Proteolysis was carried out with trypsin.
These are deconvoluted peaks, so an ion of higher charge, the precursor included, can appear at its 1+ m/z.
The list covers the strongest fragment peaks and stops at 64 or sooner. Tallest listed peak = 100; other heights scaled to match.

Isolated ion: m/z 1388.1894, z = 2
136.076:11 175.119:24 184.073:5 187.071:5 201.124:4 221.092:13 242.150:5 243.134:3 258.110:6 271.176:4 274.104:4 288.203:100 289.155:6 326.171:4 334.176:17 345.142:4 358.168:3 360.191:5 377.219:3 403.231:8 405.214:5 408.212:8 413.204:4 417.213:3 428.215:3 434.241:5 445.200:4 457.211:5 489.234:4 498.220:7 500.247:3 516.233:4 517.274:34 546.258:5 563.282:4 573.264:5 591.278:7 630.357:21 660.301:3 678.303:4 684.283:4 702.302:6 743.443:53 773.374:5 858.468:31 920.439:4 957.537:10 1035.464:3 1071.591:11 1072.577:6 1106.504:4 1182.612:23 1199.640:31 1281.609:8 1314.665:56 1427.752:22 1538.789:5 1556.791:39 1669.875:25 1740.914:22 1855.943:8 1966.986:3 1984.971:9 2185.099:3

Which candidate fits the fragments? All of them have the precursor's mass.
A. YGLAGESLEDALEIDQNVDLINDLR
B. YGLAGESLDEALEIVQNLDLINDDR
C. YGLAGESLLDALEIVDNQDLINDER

A: YGLAGESLEDALEIDQNVDLINDLR. The b and y ion matches total 24 for A, 15 for B and 8 for C.

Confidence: secure
Ion assignments: 175.119 [y1] | 288.203 [y2] | 403.231 [y3] | 517.274 [y4] | 630.357 [y5] | 743.443 [y6] | 858.468 [y7] | 957.537 [y8] | 1199.640 [y10] | 1314.665 [y11] | 1427.752 [y12] | 1556.791 [y13] | 1669.875 [y14] | 1740.914 [y15] | 1855.943 [y16] | 1984.971 [y17] | 2185.099 [y19] | 221.092 [b2] | 334.176 [b3] | 405.214 [b4] | 591.278 [b6] | 920.439 [b9] | 1035.464 [b10] | 1106.504 [b11] | 271.176 [y2-NH3] | 500.247 [y4-NH3] | 1182.612 [y10-NH3] | 1538.789 [y13-H2O] | 1966.986 [y17-H2O] | 573.264 [b6-H2O] | 660.301 [b7-H2O] | 377.219 [a4] | 563.282 [a6] | 187.071 [GE internal] | 201.124 [SL internal] | 242.150 [GLA internal] | 243.134 [LE internal] | 258.110 [AGE internal] | 274.104 [GES internal] | 345.142 [AGES internal] | 136.076 [imm(Y)]